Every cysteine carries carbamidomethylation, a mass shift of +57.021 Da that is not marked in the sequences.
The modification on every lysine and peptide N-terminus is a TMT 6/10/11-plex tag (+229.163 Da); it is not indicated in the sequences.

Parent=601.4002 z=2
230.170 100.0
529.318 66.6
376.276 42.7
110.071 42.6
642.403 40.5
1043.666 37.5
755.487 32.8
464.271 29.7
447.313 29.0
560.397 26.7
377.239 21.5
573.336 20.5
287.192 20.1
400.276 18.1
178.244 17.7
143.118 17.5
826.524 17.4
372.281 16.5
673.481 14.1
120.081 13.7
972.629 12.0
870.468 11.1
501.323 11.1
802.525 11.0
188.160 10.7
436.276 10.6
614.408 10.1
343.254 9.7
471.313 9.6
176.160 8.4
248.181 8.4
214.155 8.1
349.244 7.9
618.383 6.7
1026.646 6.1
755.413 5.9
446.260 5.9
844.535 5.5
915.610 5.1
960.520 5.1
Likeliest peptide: GLEILAK
P(correct): 99%
Modifications: only the fixed ones | Formula: C50[13C]8H102N10[15N]2O14 | Calculated monoisotopic mass: 1200.7848 Da | Intensity explained: 58% | Bond coverage: 6 of 6 | Protein's organism: Homo sapiens | Residues the ladder does not order: none
Peak labels: 376.276 -> y1; 447.313 -> y2; 560.397 -> y3; 673.481 -> y4; 802.525 -> y5; 915.610 -> y6; 287.192 -> b1; 400.276 -> b2; 529.318 -> b3; 642.403 -> b4; 755.487 -> b5; 826.524 -> b6; 372.281 -> a2; 501.323 -> a3; 614.408 -> a4; 230.170 -> whole tag

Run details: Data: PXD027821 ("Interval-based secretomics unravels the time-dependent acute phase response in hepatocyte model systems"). Organism(s): Homo sapiens. The study measures time-resolved protein secretion of the hepatocyte cell lines HepG2 and HepaRG after acute-phase stimulation with IL1b or IL6, using short serum-free collection windows over several days. It also tests ADAM and matrix metalloprotease inhibitors, such as TAPI-0, for their effect on cell surface shedding. Samples were multiplexed with TMT labels. Enzymatic digestion was performed using trypsin. Mass spectrometer used: Q Exactive.